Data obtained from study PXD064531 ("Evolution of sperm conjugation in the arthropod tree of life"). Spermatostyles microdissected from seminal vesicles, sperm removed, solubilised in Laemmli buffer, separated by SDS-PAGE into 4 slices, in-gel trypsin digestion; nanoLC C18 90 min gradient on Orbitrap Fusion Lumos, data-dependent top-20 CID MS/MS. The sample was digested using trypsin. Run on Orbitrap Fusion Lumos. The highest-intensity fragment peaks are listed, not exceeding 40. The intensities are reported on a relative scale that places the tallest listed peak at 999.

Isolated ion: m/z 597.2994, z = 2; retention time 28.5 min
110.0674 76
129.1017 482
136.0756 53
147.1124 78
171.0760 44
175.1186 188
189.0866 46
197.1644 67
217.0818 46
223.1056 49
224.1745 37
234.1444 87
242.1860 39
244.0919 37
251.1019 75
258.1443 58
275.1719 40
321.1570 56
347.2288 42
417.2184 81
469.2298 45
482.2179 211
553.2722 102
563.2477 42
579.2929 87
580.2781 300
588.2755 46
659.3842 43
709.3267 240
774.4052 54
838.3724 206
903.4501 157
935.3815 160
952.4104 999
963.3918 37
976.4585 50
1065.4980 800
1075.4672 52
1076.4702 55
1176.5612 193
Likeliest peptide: KLNEEYGQGR, probability 99%
Modifications: none | Precursor mass error: +0.5 ppm | Matched intensity: 57% | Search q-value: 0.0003
Peak identities: {"imm(Y)": 136.0756, "y1": 175.1186, "b2-H2O": 224.1745, "b2": 242.1860, "internal NE": 244.0919, "y4": 417.2184, "y5-NH3": 563.2477, "y5": 580.2781, "y6": 709.3267, "y7": 838.3724, "y8-NH3": 935.3815, "y8": 952.4104, "y9": 1065.4980}